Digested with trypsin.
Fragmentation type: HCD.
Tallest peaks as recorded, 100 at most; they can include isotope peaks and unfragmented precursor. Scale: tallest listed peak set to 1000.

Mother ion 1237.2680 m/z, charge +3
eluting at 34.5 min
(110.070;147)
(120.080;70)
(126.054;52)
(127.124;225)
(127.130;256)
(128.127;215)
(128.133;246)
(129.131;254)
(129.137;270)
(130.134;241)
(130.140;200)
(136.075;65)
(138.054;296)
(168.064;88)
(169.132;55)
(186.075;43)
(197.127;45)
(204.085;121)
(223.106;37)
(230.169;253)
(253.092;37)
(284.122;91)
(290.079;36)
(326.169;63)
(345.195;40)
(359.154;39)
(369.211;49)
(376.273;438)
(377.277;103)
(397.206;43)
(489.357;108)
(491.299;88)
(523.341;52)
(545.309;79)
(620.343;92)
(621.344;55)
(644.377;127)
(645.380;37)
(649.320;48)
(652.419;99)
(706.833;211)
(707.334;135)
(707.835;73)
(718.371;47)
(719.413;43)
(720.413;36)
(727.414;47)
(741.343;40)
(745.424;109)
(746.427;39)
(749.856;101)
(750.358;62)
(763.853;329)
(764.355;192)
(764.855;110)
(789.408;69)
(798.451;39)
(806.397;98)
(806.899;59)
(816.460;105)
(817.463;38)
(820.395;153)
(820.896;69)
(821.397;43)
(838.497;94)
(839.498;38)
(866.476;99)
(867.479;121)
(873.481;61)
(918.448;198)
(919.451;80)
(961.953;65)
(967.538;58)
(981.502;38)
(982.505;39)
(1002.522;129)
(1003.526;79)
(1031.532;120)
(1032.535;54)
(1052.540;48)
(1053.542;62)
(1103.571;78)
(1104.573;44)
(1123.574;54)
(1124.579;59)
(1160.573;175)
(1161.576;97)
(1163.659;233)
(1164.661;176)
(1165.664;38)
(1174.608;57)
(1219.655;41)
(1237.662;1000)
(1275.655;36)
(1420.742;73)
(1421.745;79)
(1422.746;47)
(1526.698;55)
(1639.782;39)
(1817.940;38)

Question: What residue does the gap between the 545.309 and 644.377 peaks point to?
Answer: The match is valine (V): gap 99.068, residue mass 99.068.

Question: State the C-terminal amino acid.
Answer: Lysine [K].

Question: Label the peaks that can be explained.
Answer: 376.273 is y1, 129.137 is reporter, 127.130 is reporter, 129.131 is reporter, 230.169 is whole tag, 128.133 is reporter, 130.134 is reporter, 1163.659 is y7, 127.124 is reporter, 128.127 is reporter, 130.140 is reporter, 1164.661 is y7 13C, 1002.522 is b8, 644.377 is b4, 745.424 is b5, 489.357 is y2, 816.460 is b6, 377.277 is y1 13C, 652.419 is y3, 838.497 is y4, 545.309 is b3, 1003.526 is b8 13C, 1103.571 is b9, 120.080 is immonium F, 136.075 is immonium Y, 326.169 is internal-DIP, 873.481 is b7, 967.538 is y5, 1174.608 is b10, 727.414 is b5-H2O, 1104.573 is b9 13C, 345.195 is b1, 746.427 is b5 13C, 798.451 is b6-H2O, 359.154 is internal-TAGE, 817.463 is b6 13C, 1165.664 is y7 13C2, 839.498 is y4 13C, 645.380 is b4 13C, 1275.655 is b11

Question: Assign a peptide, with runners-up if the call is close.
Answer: (+229.16)-DVTVTAGETATFDC(+57.02)ELSYEDIPVEWYLK(+229.16), probability 0.99

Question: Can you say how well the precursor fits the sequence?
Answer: The calculated m/z comes out at 1237.2794, for an error of -9.2 ppm.

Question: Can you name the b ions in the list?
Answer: b1, b3, b4, b5, b6, b7, b8, b9, b10 and b11.

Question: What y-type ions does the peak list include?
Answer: y1, y2, y3, y4, y5 and y7.

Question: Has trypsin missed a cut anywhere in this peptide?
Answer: Count: 0.